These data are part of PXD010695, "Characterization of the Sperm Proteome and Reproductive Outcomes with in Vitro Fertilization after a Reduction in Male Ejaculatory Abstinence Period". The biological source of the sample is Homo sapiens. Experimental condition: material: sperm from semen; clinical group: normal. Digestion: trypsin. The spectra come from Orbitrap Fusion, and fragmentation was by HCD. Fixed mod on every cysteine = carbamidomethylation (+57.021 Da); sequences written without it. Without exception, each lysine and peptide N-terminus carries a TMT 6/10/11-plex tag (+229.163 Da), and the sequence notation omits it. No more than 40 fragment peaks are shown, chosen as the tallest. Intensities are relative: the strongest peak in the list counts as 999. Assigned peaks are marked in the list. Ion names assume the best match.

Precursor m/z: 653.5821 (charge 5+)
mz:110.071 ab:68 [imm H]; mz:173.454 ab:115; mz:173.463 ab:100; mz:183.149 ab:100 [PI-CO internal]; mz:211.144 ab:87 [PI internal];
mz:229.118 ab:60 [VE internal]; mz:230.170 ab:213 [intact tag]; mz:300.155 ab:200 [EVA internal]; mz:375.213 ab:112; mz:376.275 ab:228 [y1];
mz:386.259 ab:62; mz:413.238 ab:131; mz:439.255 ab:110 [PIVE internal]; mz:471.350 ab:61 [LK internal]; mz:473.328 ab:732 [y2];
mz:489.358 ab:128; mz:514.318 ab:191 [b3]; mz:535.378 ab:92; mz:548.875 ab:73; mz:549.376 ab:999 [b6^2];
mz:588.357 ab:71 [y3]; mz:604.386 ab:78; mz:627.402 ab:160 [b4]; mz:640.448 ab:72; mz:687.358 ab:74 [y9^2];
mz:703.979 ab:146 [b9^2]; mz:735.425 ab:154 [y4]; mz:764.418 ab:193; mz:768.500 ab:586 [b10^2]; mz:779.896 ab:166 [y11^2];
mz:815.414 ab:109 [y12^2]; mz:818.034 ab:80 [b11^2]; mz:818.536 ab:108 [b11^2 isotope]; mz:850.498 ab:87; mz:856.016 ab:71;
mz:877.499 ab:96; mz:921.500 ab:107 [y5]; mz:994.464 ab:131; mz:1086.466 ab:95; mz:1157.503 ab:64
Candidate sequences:
#1 GNLLLKPIVEVAGQDISHWFDPK 0.99
Modifications: only the fixed ones
Formula: C144[13C]12H246N33[15N]3O39
Intensity explained: 74%
Species: Homo sapiens